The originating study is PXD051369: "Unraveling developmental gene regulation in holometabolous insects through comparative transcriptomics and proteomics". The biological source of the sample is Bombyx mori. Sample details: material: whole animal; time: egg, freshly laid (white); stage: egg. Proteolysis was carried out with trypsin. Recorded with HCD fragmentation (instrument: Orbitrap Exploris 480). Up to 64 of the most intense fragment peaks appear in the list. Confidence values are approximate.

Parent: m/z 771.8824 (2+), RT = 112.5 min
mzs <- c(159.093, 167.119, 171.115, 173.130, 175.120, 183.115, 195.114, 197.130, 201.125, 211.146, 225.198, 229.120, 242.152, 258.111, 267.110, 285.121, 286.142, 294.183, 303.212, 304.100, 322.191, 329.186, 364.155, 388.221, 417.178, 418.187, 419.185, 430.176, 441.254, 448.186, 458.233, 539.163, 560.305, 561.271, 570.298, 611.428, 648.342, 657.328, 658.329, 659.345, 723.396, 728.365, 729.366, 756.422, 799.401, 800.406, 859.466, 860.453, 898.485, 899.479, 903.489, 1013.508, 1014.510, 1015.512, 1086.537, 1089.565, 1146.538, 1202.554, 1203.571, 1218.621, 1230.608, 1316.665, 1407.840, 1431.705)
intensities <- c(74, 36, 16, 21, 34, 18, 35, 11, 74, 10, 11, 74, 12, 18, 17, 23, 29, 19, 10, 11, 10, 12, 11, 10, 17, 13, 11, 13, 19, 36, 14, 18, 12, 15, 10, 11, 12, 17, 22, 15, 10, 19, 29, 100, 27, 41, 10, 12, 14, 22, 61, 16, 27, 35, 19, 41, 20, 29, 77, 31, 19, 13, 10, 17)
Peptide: IDIGMDVAASEFFK
Reliability: 0.99
Not ruled out: n/a
Modified residues: none
Chemical formula: C70H107N15O22S
Neutral mass: 1541.750 Da
Order taken from the database: I1-D2, I3-M5, F13-K14
Identified fragments:
a2: 201.125
b2: 229.120
y2: 294.183
y3: 441.254
y4: 570.298
y5: 657.328
y6: 728.365
y7: 799.401
y8: 898.485
y9: 1013.508